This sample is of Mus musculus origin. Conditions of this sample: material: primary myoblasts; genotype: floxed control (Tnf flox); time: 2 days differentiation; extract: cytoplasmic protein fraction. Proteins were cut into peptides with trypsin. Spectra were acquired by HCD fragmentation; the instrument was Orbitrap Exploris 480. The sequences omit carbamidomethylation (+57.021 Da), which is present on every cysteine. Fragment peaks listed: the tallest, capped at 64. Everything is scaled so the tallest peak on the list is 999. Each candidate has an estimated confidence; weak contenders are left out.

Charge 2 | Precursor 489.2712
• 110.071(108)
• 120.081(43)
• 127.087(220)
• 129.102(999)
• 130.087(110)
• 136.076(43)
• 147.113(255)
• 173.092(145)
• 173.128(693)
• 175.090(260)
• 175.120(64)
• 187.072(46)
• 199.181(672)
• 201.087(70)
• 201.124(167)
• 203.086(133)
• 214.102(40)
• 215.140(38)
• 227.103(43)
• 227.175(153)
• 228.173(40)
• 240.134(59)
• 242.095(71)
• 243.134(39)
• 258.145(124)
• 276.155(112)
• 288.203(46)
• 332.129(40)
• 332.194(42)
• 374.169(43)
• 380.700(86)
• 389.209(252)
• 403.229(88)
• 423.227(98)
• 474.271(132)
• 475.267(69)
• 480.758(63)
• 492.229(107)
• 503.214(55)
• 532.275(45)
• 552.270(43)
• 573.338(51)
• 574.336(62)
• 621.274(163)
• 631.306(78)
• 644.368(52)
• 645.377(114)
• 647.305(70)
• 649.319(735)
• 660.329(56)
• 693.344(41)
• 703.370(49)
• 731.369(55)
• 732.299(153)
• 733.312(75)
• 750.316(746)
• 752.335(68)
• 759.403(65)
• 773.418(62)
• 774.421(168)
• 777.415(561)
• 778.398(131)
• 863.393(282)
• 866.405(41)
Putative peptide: TVKPEFEK, 0.99
Mods: none
Formula: C45H72N10O14
Monoisotopic mass: 976.5229 Da
Bond coverage: 6 of 7
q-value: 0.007
Protein match: Atrial natriuretic peptide receptor 3 (Npr3, P70180)
Protein positions: 322-329
Precursor neutral mass: 976.528 Da
Peak assignments:
• 110.071(108) (?)
• 120.081(43) (Imm-F)
• 127.087(220) (?)
• 129.102(999) (y1-H2O)
• 130.087(110) (y1-NH3)
• 136.076(43) (?)
• 147.113(255) (y1)
• 173.092(145) (?)
• 173.128(693) (a2)
• 175.090(260) (?)
• 175.120(64) (?)
• 187.072(46) (?)
• 199.181(672) (?)
• 201.087(70) (?)
• 201.124(167) (b2)
• 203.086(133) (?)
• 214.102(40) (?)
• 215.140(38) (?)
• 227.103(43) (?)
• 227.175(153) (?)
• 228.173(40) (?)
• 240.134(59) (?)
• 242.095(71) (?)
• 243.134(39) (?)
• 258.145(124) (y2-H2O)
• 276.155(112) (y2)
• 288.203(46) (?)
• 332.129(40) (?)
• 332.194(42) (?)
• 374.169(43) (internal PEF)
• 380.700(86) (y6-NH3²⁺)
• 389.209(252) (y6²⁺)
• 403.229(88) (?)
• 423.227(98) (y3)
• 474.271(132) (?)
• 475.267(69) (?)
• 480.758(63) (prec-NH3²⁺)
• 492.229(107) (?)
• 503.214(55) (internal PEFE)
• 532.275(45) (?)
• 552.270(43) (y4)
• 573.338(51) (?)
• 574.336(62) (?)
• 621.274(163) (?)
• 631.306(78) (y5-H2O)
• 644.368(52) (?)
• 645.377(114) (?)
• 647.305(70) (?)
• 649.319(735) (y5)
• 660.329(56) (?)
• 693.344(41) (?)
• 703.370(49) (?)
• 731.369(55) (?)
• 732.299(153) (?)
• 733.312(75) (?)
• 750.316(746) (?)
• 752.335(68) (?)
• 759.403(65) (y6-H2O)
• 773.418(62) (?)
• 774.421(168) (?)
• 777.415(561) (y6)
• 778.398(131) (?)
• 863.393(282) (?)
• 866.405(41) (?)